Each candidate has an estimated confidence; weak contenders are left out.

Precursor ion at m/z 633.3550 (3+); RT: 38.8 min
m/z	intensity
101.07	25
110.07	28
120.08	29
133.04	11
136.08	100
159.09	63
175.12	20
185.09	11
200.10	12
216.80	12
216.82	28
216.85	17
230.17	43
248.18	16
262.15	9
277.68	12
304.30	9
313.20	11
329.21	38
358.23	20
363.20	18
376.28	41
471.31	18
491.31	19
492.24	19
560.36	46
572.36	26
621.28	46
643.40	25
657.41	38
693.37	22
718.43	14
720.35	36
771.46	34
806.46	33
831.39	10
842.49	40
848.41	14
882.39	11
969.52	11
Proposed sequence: [TMT6plex]-TNTFLYTGNPPSK[TMT6plex]
Match probability: 0.99
Modified residues: a TMT 6/10/11-plex tag on the N-terminus and a TMT 6/10/11-plex tag on K13
Calculated mass: 1897.0351 Da
Error: +4.2 ppm
Explained intensity: 40%
Neutral mass: 1897.043 Da
Cleavage: one end was not made by the enzyme
Explained peaks: 120.08 (immonium F), 136.08 (immonium Y), 230.17 (whole tag), 329.21 (y4 2+), 376.28 (y1), 560.36 (y3), 657.41 (y4), 771.46 (y5), 806.46 (b5), 969.52 (b6)

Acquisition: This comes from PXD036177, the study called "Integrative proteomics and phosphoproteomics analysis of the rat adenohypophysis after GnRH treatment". Sample from Rattus norvegicus. Sample details: material: adenohypophysis; multiplexed conditions: negative control and GnRH (gonadorelin) treated. Peptides were generated by digestion with trypsin. Spectra from Q Exactive HF, fragmentation method HCD.